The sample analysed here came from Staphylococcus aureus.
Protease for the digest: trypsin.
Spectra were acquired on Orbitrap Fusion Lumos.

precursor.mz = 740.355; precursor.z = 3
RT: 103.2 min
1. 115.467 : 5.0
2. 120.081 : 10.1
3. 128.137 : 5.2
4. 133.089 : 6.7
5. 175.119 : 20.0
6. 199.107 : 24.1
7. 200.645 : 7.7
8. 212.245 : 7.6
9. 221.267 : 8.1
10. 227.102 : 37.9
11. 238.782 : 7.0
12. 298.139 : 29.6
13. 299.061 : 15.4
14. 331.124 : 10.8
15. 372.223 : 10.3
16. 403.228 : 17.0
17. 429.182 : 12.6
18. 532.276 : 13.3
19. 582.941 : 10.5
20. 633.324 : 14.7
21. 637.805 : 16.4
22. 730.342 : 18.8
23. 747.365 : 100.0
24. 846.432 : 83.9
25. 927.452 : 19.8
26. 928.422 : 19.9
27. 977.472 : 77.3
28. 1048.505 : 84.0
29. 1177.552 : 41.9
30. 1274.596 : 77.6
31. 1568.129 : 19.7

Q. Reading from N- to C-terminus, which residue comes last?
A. R = arginine.

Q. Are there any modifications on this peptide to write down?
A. No, nothing to report.

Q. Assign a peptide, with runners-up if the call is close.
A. ATDNTTIDIPEAMVNTELDR [confident]

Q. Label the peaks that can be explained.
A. {"175.12": "y1", "403.23": "y3", "532.28": "y4", "633.32": "y5", "747.37": "y6", "846.43": "y7", "977.47": "y8", "1048.51": "y9", "1177.55": "y10", "1274.60": "y11", "637.81": "y11++", "730.34": "y6-NH3", "927.45": "b9-H2O", "928.42": "b9-NH3", "199.11": "PE-CO internal", "227.10": "PE internal", "298.14": "PEA internal", "331.12": "TDN internal", "429.18": "PEAM internal"}

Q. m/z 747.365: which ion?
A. Ion y6 is the peak at m/z 747.365: the last 6 residues (NTELDR), charge 1+.